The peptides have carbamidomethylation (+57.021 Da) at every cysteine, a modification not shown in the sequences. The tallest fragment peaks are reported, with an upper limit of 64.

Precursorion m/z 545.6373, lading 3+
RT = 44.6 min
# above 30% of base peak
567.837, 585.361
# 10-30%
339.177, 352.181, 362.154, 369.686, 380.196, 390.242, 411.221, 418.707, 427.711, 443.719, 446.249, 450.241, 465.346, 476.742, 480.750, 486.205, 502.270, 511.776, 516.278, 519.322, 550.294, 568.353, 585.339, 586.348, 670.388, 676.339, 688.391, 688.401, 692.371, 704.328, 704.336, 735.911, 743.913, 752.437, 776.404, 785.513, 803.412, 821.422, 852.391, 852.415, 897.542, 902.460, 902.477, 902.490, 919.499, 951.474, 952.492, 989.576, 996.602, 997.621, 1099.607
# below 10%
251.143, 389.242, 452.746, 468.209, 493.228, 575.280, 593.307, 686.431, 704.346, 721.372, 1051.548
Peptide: MQELHVNVVPVIEK - confident
Mods: none | Theoretical neutral mass: 1633.8862 Da | Mass error: +2.4 ppm | Intensity explained: 29% | Bonds covered: 8 of 13 | Protein match: CBS domain-containing protein (NEF87_001692, A0ABY6HPI2) | Position in protein: 101-114 | Observed mass: 1633.890 Da | Order not fixed by the main ion series: E3-H5, P10-V11, I12-K14
Peak assignments:
- b6²⁺, 369.69
- int ELH, 380.20
- y3, 389.24
- y5, 585.36
- y12²⁺, 688.40
- y13-NH3²⁺, 743.91
- y13²⁺, 752.44
- b7, 852.42
- y8, 897.54
- b8, 951.47
- y9, 996.60

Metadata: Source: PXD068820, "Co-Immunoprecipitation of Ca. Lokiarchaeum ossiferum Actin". Organism(s): Candidatus Lokiarchaeum ossiferum. Experimental condition: material: formaldehyde-crosslinked cell lysate; treatment: anti-Lokiactin antibody pull-down; extract: immunoprecipitation, on-bead digest. Enzyme used for proteolysis: trypsin. Acquisition was done on timsTOF HT.